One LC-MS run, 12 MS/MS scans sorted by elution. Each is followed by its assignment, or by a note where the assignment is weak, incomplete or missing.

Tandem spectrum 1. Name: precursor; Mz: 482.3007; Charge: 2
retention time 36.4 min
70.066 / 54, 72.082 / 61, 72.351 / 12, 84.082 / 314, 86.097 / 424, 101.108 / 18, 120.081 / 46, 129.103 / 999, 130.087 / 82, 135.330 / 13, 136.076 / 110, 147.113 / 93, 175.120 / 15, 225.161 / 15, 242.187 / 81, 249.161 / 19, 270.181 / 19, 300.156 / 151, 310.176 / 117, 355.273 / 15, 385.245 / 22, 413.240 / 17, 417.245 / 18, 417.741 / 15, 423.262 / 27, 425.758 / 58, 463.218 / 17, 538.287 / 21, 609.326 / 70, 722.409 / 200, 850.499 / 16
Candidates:
1) LKLADLYK	99%
Explained peaks: 147.113 y1 +K, 310.176 y2 +Y, 423.262 y3 +L, 538.287 y4 +D, 609.326 y5 +A, 722.409 y6 +L, 850.499 y7 +K, 425.758 y7 2+, 242.187 b2 +LK, 355.273 b3 +L, 129.103 y1-H2O, 130.087 y1-NH3, 417.245 y7-NH3 2+, 225.161 b2-NH3, 300.156 int LAD, 413.240 int LADL, 463.218 int ADLY, 84.082 Imm-K-NH3, 86.097 Imm-L/I, 101.108 Imm-K, 136.076 Imm-Y

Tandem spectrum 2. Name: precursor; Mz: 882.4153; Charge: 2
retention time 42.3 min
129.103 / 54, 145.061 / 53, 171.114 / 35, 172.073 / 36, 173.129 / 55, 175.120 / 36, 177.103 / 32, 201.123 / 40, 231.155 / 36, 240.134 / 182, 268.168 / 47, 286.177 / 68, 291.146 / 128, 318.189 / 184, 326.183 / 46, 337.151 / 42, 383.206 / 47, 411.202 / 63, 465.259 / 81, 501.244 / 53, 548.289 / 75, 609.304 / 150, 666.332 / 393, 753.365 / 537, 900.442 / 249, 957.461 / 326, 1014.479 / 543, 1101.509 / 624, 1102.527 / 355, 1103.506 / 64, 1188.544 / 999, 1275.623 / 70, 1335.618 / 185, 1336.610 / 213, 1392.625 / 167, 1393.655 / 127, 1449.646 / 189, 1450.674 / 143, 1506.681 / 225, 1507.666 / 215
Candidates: no peptide assigned

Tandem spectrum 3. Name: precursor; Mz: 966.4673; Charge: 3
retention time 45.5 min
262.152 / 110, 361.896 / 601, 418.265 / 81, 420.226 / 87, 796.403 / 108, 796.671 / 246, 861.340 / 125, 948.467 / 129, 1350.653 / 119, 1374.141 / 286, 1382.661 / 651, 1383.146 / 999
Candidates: not identified

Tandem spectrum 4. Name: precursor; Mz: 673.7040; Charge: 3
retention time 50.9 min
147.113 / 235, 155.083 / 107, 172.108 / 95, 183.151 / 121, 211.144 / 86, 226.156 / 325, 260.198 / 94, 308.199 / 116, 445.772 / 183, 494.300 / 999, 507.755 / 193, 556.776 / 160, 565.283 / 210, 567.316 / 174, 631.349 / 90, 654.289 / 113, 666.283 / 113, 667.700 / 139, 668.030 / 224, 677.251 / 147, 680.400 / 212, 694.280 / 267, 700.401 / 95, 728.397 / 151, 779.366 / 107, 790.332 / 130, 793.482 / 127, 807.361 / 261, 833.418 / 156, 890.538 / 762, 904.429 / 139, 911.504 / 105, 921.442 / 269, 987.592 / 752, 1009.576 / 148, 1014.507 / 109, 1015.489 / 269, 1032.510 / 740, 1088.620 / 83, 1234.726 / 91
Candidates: unassigned

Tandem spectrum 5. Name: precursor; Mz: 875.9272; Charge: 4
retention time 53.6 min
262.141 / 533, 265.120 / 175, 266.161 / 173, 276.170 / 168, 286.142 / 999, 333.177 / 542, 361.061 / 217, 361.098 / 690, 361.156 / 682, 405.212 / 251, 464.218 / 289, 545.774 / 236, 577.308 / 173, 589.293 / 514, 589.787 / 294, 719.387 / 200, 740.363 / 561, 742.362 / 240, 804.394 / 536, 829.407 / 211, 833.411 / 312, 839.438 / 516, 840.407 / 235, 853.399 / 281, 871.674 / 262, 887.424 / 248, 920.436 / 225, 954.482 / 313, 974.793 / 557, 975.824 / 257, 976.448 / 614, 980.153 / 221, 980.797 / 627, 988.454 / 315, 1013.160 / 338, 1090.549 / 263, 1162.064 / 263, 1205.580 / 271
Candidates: no reliable match

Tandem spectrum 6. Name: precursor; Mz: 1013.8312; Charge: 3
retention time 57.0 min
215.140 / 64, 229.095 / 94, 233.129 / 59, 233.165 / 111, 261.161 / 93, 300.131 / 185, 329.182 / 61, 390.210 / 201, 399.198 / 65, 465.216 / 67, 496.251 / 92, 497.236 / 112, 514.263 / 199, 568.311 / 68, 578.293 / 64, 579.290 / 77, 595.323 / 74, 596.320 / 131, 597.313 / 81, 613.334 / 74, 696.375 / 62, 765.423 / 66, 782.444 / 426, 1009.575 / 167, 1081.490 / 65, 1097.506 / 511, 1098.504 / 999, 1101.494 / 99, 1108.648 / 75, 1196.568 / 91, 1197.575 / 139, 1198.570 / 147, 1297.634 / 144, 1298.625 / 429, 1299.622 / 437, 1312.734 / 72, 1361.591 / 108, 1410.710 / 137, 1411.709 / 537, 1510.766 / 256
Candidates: not identified

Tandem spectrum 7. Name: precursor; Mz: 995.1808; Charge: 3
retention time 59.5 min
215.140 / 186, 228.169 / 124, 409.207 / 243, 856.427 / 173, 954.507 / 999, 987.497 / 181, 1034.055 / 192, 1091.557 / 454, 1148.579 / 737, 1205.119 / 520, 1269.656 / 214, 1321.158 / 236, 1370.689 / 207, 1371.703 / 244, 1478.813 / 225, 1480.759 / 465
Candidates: no peptide assigned

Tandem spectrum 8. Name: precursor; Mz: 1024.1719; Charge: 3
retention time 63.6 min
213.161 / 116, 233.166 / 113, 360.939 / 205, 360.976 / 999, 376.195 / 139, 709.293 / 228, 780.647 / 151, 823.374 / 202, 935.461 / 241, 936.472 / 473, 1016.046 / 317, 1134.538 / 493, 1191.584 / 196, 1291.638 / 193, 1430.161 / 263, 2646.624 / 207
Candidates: no confident match

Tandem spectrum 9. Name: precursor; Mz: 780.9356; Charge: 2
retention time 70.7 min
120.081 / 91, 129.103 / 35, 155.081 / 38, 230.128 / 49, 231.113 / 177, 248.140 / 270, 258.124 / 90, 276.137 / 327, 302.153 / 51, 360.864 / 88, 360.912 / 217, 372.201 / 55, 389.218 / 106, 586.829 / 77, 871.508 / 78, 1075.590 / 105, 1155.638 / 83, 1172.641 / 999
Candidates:
1) QFIPGFNLLELNR	85%
Explained peaks: 871.508 y7, 1075.590 y9 +GF, 1172.641 y10 +P, 586.829 y10 2+, 276.137 b2 +QF, 389.218 b3 +I, 1155.638 y10-NH3, 258.124 b2-H2O, 248.140 a2, 155.081 int PG, 302.153 int PGF, 120.081 Imm-F

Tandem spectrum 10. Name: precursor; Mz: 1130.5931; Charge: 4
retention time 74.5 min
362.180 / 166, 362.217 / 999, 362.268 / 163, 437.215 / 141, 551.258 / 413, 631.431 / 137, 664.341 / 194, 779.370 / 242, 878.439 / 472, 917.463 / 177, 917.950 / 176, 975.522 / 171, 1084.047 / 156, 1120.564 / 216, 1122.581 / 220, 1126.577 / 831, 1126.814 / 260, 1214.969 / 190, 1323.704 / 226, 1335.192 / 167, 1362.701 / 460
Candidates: unknown

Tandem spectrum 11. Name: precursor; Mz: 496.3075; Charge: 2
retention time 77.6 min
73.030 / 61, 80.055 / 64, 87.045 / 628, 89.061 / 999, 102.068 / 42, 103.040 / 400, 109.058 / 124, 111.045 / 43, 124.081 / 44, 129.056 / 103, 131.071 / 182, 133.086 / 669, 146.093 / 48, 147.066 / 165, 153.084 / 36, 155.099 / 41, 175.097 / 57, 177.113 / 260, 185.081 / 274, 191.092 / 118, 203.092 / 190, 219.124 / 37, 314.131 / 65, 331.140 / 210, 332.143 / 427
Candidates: none found

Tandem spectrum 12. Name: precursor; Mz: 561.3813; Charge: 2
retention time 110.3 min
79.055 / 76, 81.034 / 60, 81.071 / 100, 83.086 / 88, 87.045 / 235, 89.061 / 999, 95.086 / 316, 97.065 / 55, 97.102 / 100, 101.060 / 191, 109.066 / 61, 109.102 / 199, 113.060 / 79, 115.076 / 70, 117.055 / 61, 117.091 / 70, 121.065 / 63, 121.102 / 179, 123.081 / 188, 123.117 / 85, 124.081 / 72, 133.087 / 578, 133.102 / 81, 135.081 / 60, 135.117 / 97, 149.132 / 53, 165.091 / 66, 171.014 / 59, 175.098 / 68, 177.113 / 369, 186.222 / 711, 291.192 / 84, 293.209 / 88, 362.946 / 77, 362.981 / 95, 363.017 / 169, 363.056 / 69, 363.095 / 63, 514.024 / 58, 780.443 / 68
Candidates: no reliable match

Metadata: Organism(s): Dictyostelium discoideum. Protease used: trypsin. Instrument: Q Exactive, HCD.